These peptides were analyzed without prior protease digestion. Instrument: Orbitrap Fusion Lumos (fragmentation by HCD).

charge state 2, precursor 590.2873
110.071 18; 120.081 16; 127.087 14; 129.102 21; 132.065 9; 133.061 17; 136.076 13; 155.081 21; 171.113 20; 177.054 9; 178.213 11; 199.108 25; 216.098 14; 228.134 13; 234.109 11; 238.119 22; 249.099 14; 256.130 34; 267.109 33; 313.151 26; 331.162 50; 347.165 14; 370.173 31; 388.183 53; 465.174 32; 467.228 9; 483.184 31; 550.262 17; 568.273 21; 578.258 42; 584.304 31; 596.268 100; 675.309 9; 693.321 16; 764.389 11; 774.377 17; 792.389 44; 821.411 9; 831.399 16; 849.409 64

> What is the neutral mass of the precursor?
First m/z − 1.00728, then × 2: 1178.560 Da.

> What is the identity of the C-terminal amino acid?
Glycine, G.

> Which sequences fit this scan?
EHTDLPVGPTGG 0.99

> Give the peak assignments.
110.071 -> Imm-H, 127.087 -> int(GP-CO), 133.061 -> y2, 155.081 -> int(GP), 171.113 -> int(PT-CO), 199.108 -> int(PT), 216.098 -> y3-H2O, 234.109 -> y3, 238.119 -> int(GPT-H2O), 249.099 -> b2-H2O, 256.130 -> int(GPT), 267.109 -> b2, 313.151 -> y4-H2O, 331.162 -> y4, 347.165 -> b6++, 370.173 -> y5-H2O, 388.183 -> y5, 465.174 -> b4-H2O, 467.228 -> int(HTDL), 483.184 -> b4, 568.273 -> a5, 578.258 -> b5-H2O, 584.304 -> y7, 596.268 -> b5, 675.309 -> b6-H2O, 693.321 -> b6, 774.377 -> b7-H2O, 792.389 -> b7, 821.411 -> a8, 831.399 -> b8-H2O, 849.409 -> b8